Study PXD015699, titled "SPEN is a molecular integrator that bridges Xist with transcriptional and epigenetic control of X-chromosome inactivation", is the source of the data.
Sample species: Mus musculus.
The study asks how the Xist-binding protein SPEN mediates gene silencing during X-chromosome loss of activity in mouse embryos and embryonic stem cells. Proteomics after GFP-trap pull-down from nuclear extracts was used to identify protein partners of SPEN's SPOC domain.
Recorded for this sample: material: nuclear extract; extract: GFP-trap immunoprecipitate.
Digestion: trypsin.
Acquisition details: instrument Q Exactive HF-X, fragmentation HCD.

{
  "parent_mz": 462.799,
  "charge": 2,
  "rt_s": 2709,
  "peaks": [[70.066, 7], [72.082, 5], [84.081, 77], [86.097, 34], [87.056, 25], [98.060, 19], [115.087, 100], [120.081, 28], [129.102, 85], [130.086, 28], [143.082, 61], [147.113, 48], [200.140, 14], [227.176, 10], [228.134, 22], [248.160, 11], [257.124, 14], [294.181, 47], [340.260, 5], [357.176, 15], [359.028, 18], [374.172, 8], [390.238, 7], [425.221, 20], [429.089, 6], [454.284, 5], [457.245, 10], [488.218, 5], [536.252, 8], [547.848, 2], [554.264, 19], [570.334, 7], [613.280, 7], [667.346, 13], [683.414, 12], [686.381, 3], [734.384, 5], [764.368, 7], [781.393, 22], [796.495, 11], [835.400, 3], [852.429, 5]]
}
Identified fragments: y1 147.11; y2 294.18; y3 457.25; y4 570.33; y5 683.41; y6 796.50; y1-H2O 129.10; y1-NH3 130.09; y6-NH3++ 390.24; prec-NH3++ 454.28; internal LIL 340.26; imm(K-NH3) 84.08; imm(L/I) 86.10; imm(F) 120.08
Rank 1: KLILYFK (prob. 99%)
Modified residues: none; Molecular formula: C48H77N9O9; Calculated monoisotopic mass: 923.5844 Da; Intensity explained: 47%; Cleavages seen: 6 of 6; Protein's organism: Mus musculus; Observed mass: 923.583 Da
Likely co-fragmented peptide: AANLEMFK/2 at m/z 462.24, with b2 143.08; b3 257.12; y3 425.22; y4 554.26; y5 667.35; y6 781.39; y7 852.43